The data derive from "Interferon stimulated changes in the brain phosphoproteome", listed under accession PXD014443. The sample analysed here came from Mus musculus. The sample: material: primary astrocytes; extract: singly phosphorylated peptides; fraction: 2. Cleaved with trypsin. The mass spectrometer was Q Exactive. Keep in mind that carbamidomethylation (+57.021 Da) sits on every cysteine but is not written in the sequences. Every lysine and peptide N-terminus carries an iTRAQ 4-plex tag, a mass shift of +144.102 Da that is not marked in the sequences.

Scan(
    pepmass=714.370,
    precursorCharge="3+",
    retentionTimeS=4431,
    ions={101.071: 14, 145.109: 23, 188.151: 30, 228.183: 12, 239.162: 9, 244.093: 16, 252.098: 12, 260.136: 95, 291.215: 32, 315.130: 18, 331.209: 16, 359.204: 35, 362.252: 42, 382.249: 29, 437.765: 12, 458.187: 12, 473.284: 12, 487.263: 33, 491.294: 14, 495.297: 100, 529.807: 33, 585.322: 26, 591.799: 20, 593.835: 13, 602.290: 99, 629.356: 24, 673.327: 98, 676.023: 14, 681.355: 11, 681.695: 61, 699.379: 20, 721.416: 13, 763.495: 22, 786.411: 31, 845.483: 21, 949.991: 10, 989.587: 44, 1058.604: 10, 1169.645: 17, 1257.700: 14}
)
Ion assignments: 291.22 = y1 +K, 362.25 = y2 +A, 491.29 = y3 +E, 763.50 = y4 +K, 382.25 = y4++, 989.59 = y6 +PE, 495.30 = y6++, 260.14 = b1 +D, 359.20 = b2 +V, 487.26 = b3 +Q, 602.29 = b4 +D, 673.33 = b5 +A, 786.41 = b6 +I, 473.28 = y3-H2O, 437.77 = y5-H2O++, 1058.60 = y7-H3PO4, 529.81 = y7-H3PO4++, 593.84 = y8-H3PO4++, 1257.70 = y9-H3PO4, 629.36 = y9-H3PO4++, 721.42 = y11-H3PO4++, 331.21 = a2, 244.09 = internal QD, 315.13 = internal QDA, 699.38 = internal PEKEA, 101.07 = immonium Q, 145.11 = whole tag
Best hit: DVQDAIAQS(+79.97)PEKEAK
Confidence in the match: 0.99
Lower-ranked matches: n/a
Mods: phosphorylation on S9; Formula: C80[13C]9H150N22[15N]3O33P; Theoretical neutral mass: 2140.0778 Da; Matched intensity: 78%; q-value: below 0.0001; Species: Mus musculus; Precursor neutral mass: 2140.088 Da